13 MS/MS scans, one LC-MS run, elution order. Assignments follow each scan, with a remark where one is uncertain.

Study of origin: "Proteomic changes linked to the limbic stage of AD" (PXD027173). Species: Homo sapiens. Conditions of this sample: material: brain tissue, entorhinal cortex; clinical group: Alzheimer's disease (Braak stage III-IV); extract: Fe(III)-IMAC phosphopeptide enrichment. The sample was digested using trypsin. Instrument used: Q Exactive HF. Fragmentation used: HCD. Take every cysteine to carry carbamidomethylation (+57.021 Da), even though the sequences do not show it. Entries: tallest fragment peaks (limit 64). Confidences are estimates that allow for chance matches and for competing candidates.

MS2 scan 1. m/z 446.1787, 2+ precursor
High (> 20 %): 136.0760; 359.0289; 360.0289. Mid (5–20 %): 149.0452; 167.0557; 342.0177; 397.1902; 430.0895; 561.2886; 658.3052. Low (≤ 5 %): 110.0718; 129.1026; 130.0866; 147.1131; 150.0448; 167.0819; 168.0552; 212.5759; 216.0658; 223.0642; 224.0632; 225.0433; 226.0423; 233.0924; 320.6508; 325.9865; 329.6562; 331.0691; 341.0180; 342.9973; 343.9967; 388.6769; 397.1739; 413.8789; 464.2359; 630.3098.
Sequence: YS[Phospho]PSTEK (high)
Interpreted peaks: 129.10 y1-H2O | 130.09 y1-NH3 | 136.08 Imm-Y | 147.11 y1 | 233.09 b2-H3PO4 | 331.07 b2 | 397.19 prec-H3PO4++ | 464.24 y4 | 561.29 y5 | 630.31 y6-H3PO4

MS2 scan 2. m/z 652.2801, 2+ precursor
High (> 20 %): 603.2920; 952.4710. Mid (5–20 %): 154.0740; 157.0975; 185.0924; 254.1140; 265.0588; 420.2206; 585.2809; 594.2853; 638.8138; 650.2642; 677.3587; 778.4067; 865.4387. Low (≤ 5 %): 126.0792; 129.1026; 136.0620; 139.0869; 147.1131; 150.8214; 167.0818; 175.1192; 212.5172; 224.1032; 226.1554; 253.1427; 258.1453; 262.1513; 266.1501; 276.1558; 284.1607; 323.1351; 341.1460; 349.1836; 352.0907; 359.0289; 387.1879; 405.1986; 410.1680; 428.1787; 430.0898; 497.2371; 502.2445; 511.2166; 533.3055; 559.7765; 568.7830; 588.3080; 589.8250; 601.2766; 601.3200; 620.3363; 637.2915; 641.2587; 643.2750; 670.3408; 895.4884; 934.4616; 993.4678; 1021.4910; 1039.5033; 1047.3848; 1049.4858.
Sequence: S[Phospho]PSSSTGSIASSR (high)
Interpreted peaks: 157.10 internal PS-CO | 167.08 b2-H3PO4 | 175.12 y1 | 185.09 internal PS | 254.11 b3-H3PO4 | 258.15 internal GSI | 262.15 y2 | 265.06 b2 | 341.15 b4-H3PO4 | 349.18 y3 | 352.09 b3 | 420.22 y4 | 428.18 b5-H3PO4 | 533.31 y5 | 559.78 y12-H2O++ | 568.78 y12++ | 603.29 prec-H3PO4++ | 620.34 y6 | 643.28 prec-H2O++ | 677.36 y7 | 778.41 y8 | 865.44 y9 | 934.46 y10-H2O | 952.47 y10 | 1021.49 y11-H2O | 1039.50 y11

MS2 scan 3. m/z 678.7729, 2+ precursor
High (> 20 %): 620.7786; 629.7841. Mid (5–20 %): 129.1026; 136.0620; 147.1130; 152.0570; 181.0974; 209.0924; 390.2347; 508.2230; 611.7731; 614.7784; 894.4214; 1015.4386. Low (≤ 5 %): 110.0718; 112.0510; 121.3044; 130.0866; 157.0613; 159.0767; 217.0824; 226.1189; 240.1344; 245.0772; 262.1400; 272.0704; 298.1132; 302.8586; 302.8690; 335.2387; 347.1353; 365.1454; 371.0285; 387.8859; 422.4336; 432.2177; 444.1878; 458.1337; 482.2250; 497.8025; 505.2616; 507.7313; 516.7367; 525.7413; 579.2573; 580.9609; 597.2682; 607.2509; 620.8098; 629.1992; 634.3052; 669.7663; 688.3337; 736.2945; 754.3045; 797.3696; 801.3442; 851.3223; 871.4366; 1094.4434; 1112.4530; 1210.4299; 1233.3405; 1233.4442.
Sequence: [Gln->pyro-Glu]-QPSS[Phospho]PYEDKDK (high)
Interpreted peaks: 129.10 y1-H2O | 130.09 y1-NH3 | 147.11 y1 | 181.10 a2 | 209.09 b2 | 262.14 y2 | 365.15 b4-H3PO4 | 390.23 y3 | 482.23 y8-H3PO4++ | 505.26 y4 | 525.74 y9-H3PO4++ | 629.78 prec-H3PO4++ | 634.31 y5 | 669.77 prec-H2O++ | 754.30 b7-H3PO4 | 797.37 y6 | 894.42 y7 | 1112.45 b10-H3PO4 | 1210.43 b10

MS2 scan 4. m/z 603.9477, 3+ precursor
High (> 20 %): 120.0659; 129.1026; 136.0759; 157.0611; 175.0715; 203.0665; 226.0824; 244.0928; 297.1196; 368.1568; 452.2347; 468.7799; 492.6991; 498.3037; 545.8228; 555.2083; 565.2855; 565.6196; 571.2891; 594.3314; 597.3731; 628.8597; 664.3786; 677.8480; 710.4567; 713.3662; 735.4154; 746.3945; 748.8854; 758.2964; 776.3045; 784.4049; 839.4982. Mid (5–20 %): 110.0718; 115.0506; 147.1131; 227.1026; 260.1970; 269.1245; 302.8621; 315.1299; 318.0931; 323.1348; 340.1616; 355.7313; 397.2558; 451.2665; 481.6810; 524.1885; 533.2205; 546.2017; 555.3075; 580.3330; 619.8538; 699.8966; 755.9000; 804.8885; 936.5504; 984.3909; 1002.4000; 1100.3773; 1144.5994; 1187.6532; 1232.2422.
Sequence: SDDSKSSS[Phospho]PELVTHLK (low); else SDDSKS[Phospho]SSPELVTHLK (very low); else SDDSKSS[Phospho]SPELVTHLK (very low); else SDDS[Phospho]KSSSPELVTHLK (very low)
The peaks do not settle the modification site.
Interpreted peaks (top candidate): 110.07 Imm-H | 129.10 y1-H2O | 147.11 y1 | 175.07 a2 | 203.07 b2 | 260.20 y2 | 318.09 b3 | 355.73 y6++ | 397.26 y3 | 451.27 internal LVTH | 468.78 y8++ | 498.30 y4 | 533.22 b5 | 571.29 prec-H3PO4+++ | 597.37 y5 | 710.46 y6 | 776.30 b8-H3PO4 | 839.50 y7 | 936.55 y8 | 1002.40 b10-H3PO4 | 1100.38 b10

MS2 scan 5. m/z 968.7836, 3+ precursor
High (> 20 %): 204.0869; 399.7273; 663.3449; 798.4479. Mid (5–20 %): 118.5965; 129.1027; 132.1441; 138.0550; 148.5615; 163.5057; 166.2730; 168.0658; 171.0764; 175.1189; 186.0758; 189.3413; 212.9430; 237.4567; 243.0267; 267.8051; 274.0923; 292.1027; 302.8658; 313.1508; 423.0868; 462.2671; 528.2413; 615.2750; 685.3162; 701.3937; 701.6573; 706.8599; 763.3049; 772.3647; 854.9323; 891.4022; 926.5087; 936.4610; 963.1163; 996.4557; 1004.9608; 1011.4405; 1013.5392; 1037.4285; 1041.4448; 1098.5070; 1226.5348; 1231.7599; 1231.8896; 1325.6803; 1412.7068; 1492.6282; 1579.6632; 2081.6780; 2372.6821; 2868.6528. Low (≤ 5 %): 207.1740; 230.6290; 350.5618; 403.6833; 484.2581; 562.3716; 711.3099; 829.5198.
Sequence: TKDQPDGSSLS[Phospho]PAQSPSQSQPPAASSLR (low); else TKDQPDGSS[Phospho]LSPAQSPSQSQPPAASSLR (very low); else TKDQPDGS[Phospho]SLSPAQSPSQSQPPAASSLR (very low)
The peaks do not settle the modification site.
Interpreted peaks (top candidate): 175.12 y1 | 313.15 internal QSP | 399.73 y8++ | 462.27 y4 | 528.24 internal PSQSQ | 663.34 y13++ | 685.32 b6 | 701.39 y7 | 706.86 y14++ | 798.45 y8 | 854.93 y17++ | 926.51 y9 | 963.12 prec-NH3+++ | 1004.96 b20-H3PO4++ | 1013.54 y10 | 1098.51 b11-H3PO4 | 1325.68 y13 | 1412.71 y14 | 1492.63 b14 | 1579.66 b15

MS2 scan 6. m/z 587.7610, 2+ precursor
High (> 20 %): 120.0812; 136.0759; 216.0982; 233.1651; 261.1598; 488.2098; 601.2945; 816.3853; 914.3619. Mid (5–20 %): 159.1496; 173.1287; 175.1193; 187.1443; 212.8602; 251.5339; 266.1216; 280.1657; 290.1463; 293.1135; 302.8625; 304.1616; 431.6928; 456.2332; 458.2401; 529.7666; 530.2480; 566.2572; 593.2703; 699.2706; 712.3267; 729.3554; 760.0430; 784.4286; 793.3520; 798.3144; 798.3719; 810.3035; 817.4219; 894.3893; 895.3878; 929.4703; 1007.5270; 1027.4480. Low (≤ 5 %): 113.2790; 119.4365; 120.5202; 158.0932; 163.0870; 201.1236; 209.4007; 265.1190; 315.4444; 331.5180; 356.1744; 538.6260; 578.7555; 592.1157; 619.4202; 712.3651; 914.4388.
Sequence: FLSQIES[Phospho]DR (high)
Interpreted peaks: 120.08 Imm-F | 158.09 y1-NH3 | 173.13 internal LS-CO | 175.12 y1 | 201.12 internal LS | 216.10 internal SQ | 233.17 a2 | 261.16 b2 | 290.15 y2 | 458.24 b4-H2O | 488.21 y4-H3PO4 | 578.76 prec-H2O++ | 601.29 y5-H3PO4 | 699.27 y5 | 729.36 y6-H3PO4 | 810.30 y6-NH3 | 816.39 y7-H3PO4 | 914.36 y7 | 929.47 y8-H3PO4 | 1027.45 y8

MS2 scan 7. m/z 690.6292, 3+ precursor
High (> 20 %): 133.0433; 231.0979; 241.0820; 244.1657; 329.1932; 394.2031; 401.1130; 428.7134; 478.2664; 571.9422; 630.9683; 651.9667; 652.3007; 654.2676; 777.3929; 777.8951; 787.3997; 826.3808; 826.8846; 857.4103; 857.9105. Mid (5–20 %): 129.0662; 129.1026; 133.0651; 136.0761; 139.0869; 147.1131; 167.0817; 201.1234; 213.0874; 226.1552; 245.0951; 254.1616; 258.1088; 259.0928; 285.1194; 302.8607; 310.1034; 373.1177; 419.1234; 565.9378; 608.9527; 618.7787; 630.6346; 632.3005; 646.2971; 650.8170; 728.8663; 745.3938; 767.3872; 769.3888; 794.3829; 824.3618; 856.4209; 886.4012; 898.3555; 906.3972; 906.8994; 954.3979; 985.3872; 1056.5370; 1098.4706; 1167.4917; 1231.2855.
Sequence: EECPRPM[Oxidation]SIS[Phospho]PPDFSPK (high)
Interpreted peaks: 129.10 y1-H2O | 133.04 Imm-C(cam) | 147.11 y1 | 201.12 internal SI | 213.09 internal PD | 226.16 y2-H2O | 231.10 a2 | 241.08 b2-H2O | 244.17 y2 | 245.10 internal PM[Oxidation] | 254.16 internal PR | 259.09 b2 | 394.20 y7++ | 401.11 b3-H2O | 419.12 b3 | 428.71 y8-H3PO4++ | 478.27 y4 | 650.82 y12-H3PO4++ | 654.27 b5-H2O | 728.87 y13-H3PO4++ | 769.39 y7-H2O | 777.39 y14-H3PO4++ | 777.90 y14-H3PO4++ iso1 | 787.40 y7 | 794.38 y14-CH4SO++ | 826.38 y14++ | 826.88 y14++ iso1 | 856.42 y8-H3PO4 | 857.41 y15-H3PO4++ | 857.91 y15-H3PO4++ iso1 | 898.36 b7-H2O | 906.40 y15++ | 906.90 y15++ iso1 | 954.40 y8 | 985.39 b8-H2O | 1056.54 y10-H3PO4 | 1098.47 b9-H2O

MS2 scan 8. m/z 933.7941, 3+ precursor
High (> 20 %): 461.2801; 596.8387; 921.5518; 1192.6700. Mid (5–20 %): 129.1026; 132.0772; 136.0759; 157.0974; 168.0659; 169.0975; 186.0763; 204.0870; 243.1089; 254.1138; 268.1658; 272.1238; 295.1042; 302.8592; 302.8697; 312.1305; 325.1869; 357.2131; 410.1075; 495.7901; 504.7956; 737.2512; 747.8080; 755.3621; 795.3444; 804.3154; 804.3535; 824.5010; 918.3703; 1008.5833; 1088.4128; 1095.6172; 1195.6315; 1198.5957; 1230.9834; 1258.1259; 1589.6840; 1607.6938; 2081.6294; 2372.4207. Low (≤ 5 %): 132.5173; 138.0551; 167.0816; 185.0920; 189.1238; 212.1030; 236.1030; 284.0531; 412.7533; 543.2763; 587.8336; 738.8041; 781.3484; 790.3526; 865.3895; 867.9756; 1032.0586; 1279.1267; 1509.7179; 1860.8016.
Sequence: NQS[Phospho]PTEAEKPASSSLPSSPPPQLLTR (fairly high)
Interpreted peaks: 157.10 internal PS-CO | 167.08 internal PS-H2O | 169.10 internal PA | 185.09 internal PS | 243.11 b2 | 254.11 internal PSS-H2O | 272.12 internal PSS | 312.13 b3-H3PO4 | 410.11 b3 | 412.75 y7++ | 461.28 y8++ | 495.79 y9-H2O++ | 504.80 y9++ | 543.28 internal PASSSL | 587.83 y11-H2O++ | 596.84 y11++ | 737.25 b6 | 738.80 b14-H2O++ | 747.81 b14++ | 755.36 b15-H3PO4++ | 795.34 b15-H2O++ | 804.35 b15++ | 824.50 y7 | 867.98 y17++ | 921.55 y8 | 1008.58 y9 | 1032.06 y20++ | 1095.62 y10 | 1192.67 y11 | 1195.63 y23++ | 1279.13 y24++ | 1509.72 b15-H3PO4 | 1589.68 b15-H2O | 1607.69 b15 | 1860.80 b18-H2O

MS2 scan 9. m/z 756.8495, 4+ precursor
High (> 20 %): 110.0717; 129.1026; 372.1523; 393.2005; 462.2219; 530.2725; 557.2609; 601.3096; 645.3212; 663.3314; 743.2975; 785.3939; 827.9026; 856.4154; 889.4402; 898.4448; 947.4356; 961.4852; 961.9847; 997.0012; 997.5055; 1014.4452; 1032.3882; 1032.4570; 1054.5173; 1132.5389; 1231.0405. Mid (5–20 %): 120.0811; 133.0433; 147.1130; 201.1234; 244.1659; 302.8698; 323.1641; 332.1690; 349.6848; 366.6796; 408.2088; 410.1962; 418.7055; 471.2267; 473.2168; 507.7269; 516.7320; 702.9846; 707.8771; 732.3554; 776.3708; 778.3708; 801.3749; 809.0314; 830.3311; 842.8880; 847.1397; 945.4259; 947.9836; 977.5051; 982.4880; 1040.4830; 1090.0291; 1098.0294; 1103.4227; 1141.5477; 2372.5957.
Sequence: RFPEAPSCSVSISHVGPIADSSPAS[Phospho]SSSK (fairly high)
Interpreted peaks: 110.07 Imm-H | 120.08 Imm-F | 129.10 y1-H2O | 133.04 Imm-C(cam) | 147.11 y1 | 201.12 internal SI | 323.16 y7-H3PO4++ | 349.68 b6++ | 366.68 y8-H3PO4++ | 372.15 y7++ | 393.20 b7++ | 408.21 y4 | 410.20 y9-H3PO4++ | 473.22 b8++ | 507.73 b9-H2O++ | 516.73 b9++ | 530.27 b4 | 557.26 b10-H2O++ | 601.31 b5 | 645.32 y7-H3PO4 | 732.36 b21+++ | 743.30 y7 | 778.37 b14++ | 785.39 b7 | 827.90 b15++ | 830.33 y8 | 856.42 b16++ | 898.44 y19-H3PO4++ | 945.43 b8 | 947.44 y19++ | 947.98 y20-H3PO4++ | 961.49 b18++ | 961.98 b18++ iso1 | 997.00 b19++ | 997.51 b19++ iso1 | 1014.45 b9-H2O | 1032.39 y10 | 1032.46 b9 | 1040.48 y21++ | 1054.52 b20++ | 1098.03 b21++ | 1103.42 y11 | 1132.54 b22-H2O++ | 1141.55 b22++

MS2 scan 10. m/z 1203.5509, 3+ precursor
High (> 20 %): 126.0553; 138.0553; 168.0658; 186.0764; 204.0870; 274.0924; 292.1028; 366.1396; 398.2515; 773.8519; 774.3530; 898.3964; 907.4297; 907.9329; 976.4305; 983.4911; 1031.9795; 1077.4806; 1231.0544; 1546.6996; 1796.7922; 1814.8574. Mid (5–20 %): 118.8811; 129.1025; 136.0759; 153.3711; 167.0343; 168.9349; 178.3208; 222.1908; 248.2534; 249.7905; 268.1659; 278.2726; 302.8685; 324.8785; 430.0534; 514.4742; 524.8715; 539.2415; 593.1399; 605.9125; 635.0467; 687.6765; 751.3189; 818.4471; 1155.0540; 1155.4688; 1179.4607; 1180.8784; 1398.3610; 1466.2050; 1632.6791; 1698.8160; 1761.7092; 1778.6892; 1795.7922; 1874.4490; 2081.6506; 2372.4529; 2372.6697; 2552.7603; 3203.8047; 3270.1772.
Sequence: LQRPPPEGPES[Phospho]PETAEPGLPGDTVTPQPDCGFR (fairly high)
Interpreted peaks: 268.17 internal PGL | 398.25 b3 | 539.24 y4 | 751.32 y6 | 773.85 y14++ | 818.45 b7 | 898.40 b16++ | 907.43 y17++ | 907.93 y17++ iso1 | 976.43 y8 | 1031.98 b19++ | 1077.48 y9 | 1546.70 y14 | 1795.79 b16 | 1796.79 b16 iso1

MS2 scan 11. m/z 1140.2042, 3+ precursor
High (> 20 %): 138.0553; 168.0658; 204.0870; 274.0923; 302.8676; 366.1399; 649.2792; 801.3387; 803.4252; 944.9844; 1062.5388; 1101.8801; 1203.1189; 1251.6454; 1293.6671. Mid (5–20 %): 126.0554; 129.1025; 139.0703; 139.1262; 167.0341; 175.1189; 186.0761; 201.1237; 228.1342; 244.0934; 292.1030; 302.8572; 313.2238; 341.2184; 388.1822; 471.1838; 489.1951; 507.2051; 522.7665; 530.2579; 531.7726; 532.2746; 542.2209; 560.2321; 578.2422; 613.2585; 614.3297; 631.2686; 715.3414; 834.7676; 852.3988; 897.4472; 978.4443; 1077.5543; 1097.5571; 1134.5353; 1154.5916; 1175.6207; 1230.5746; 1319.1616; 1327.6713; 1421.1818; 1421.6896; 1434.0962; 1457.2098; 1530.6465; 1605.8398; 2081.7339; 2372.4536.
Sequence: SSSSSAAAST[Phospho]PPPGPPAPADPLGYLPLHGGYQYK (medium); else SSSSSAAAS[Phospho]TPPPGPPAPADPLGYLPLHGGYQYK (very low)
The peaks do not settle the modification site.
Interpreted peaks (top candidate): 129.10 y1-H2O | 244.09 b3-H2O | 489.20 b6-H2O | 507.21 b6 | 531.77 y9++ | 532.27 y9++ iso1 | 560.23 b7-H2O | 578.24 b7 | 631.27 b8-H2O | 649.28 b8 | 715.34 y6 | 803.43 y14++ | 852.40 y7 | 944.98 y17++ | 1062.54 y9 | 1077.55 y20++ | 1097.56 y21-NH3++ | 1134.54 prec-NH3+++ | 1154.59 y22++ | 1175.62 y10 | 1203.12 y23++ | 1251.65 y24++ | 1421.18 y27++ | 1421.69 y27++ iso1 | 1530.65 b17 | 1605.84 y14

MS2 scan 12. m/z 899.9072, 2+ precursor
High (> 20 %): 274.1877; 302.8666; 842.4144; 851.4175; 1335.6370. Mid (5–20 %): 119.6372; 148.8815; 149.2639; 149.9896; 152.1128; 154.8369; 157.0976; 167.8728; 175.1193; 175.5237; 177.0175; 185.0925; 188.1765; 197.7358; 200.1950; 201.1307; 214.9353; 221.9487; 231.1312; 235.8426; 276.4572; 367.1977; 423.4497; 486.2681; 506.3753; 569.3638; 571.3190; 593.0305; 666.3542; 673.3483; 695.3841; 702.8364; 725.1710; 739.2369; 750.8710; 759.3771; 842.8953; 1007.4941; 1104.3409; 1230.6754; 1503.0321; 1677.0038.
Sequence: SPLS[Phospho]PTETFSWPDVR (fairly high)
Interpreted peaks: 157.10 a2 | 175.12 y1 | 185.09 b2 | 274.19 y2 | 367.20 b4-H3PO4 | 486.27 y4 | 759.38 y6 | 1007.49 y8

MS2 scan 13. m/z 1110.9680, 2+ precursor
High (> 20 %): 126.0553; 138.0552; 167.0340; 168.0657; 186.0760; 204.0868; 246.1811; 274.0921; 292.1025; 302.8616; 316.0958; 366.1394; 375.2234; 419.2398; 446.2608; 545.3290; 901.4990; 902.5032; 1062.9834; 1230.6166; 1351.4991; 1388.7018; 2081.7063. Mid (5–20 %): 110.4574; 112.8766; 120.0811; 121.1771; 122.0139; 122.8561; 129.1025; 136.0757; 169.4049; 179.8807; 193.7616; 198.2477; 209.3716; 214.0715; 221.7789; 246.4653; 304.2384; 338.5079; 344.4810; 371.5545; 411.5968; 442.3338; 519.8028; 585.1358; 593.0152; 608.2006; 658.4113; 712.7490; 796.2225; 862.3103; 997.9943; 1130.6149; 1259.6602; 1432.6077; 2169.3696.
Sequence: MDS[Phospho]YEQEEDIDQIVAEVK (fairly high)
Interpreted peaks: 129.10 y1-H2O | 136.08 Imm-Y | 246.18 y2 | 316.10 b3-H3PO4 | 375.22 y3 | 446.26 y4 | 545.33 y5 | 608.20 b5-H3PO4 | 658.41 y6 | 901.50 y8 | 902.50 y8 iso1